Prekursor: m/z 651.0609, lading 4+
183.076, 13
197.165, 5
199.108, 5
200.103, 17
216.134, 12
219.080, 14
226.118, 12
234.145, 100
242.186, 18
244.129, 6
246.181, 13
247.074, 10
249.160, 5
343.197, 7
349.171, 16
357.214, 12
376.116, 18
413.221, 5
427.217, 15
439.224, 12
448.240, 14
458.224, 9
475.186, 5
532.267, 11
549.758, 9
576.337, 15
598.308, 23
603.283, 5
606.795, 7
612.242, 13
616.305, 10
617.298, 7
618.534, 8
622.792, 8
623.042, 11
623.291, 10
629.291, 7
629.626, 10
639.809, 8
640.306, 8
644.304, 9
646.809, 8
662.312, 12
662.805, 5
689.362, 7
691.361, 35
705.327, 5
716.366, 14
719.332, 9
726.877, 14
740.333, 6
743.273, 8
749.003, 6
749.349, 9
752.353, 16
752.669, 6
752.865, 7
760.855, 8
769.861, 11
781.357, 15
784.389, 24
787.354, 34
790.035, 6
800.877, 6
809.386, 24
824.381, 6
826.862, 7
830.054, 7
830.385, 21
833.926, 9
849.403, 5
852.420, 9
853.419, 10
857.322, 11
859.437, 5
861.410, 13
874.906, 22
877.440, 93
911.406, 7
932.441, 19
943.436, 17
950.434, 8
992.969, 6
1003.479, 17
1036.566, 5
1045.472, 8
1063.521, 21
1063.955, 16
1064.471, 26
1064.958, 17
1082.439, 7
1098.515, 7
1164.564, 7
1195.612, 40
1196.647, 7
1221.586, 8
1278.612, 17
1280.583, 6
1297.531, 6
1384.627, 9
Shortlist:
1. LKDMEVHMGGPQGGTWWDKVDSK (99%)
Modifications: none
Precursor error: -0.3 ppm
Explained intensity: 59%
Backbone bonds with an ion: 19 of 22
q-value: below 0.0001
Protein match: 2,3,4,5-tetrahydropyridine-2,6-dicarboxylate N-succinyltransferase (dapD, A1B507)
Protein positions: 70-92
Species: Paracoccus denitrificans
Stretches of unproven order: P11-Q12, S22-K23
Identified fragments: 216.13 (y2-H2O), 219.08 (DM-CO internal), 226.12 (PQ internal), 234.15 (y2), 242.19 (b2), 244.13 (KD internal), 247.07 (DM internal), 343.20 (DKV internal), 349.17 (y3), 357.21 (b3), 376.12 (DME internal), 427.22 (b7++), 439.22 (y7++), 448.24 (y4), 458.22 (DKVD internal), 475.19 (DMEV internal), 532.27 (y8++), 549.76 (b10++), 576.34 (y5), 617.30 (b5), 622.79 (y22++++), 623.04 (y22++++ M+1), 623.29 (y22++++ M+2), 629.29 (y17+++), 629.63 (y17+++ M+1), 639.81 (y11++), 640.31 (y11++ M+1), 646.81 (parent-NH3++++), 662.31 (b12++), 691.36 (y6), 705.33 (y19+++), 716.37 (b6), 719.33 (b14++), 749.00 (y20+++), 760.86 (b15-H2O++), 769.86 (b15++), 787.35 (y21+++), 790.04 (b21+++), 800.88 (y15-NH3++), 809.39 (y15++), 830.05 (y22+++), 853.42 (b7), 859.44 (y7-H2O), 874.91 (y16++), 877.44 (y7), 943.44 (y17++), 992.97 (y18++), 1063.52 (y8), 1098.52 (b10), 1164.56 (y9), 1221.59 (y10), 1278.61 (y11)

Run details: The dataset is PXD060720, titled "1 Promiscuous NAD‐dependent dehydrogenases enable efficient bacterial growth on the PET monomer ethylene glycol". The sample was sourced from Paracoccus denitrificans SD1. Proteolysis: trypsin. Mass spectrometer Orbitrap Exploris 480, fragmentation HCD.